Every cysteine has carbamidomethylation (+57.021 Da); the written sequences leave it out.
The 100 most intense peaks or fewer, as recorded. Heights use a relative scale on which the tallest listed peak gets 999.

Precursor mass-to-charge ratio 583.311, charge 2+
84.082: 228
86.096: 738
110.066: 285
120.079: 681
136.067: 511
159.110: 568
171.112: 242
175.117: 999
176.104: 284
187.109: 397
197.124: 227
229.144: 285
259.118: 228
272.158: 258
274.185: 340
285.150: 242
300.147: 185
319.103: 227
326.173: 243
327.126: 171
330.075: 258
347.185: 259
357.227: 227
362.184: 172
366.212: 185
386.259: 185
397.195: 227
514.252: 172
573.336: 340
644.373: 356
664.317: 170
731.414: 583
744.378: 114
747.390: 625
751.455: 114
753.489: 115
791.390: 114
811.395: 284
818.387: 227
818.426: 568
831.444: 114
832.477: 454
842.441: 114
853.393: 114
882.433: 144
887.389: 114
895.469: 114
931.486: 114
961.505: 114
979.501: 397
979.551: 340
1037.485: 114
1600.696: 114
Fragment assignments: [(175.117, "y1 +R"), (274.185, "y2 +V"), (573.336, "y5 +GLE"), (644.373, "y6 +A"), (731.414, "y7 +S"), (366.212, "y7(2+)"), (979.501, "y9 +FT"), (187.109, "b2 +SV"), (961.505, "y9-18"), (159.110, "a2"), (86.096, "imm L/I"), (120.079, "imm F")]
ID: SVFTSAGLEVR (90%)
Chemical formula: C51H84N14O17
Matched intensity: 38%
Bond coverage: 6 of 10
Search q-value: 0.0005
Measured neutral mass: 1164.607 Da
Residues the ladder does not order: S1-V2, F3-T4, G7-E9

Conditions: The material is from Klebsiella pneumoniae. Recorded for this sample: extract: phosphopeptide enrichment. The proteins had been digested by trypsin. Mass spectrometer used: TripleTOF 5600.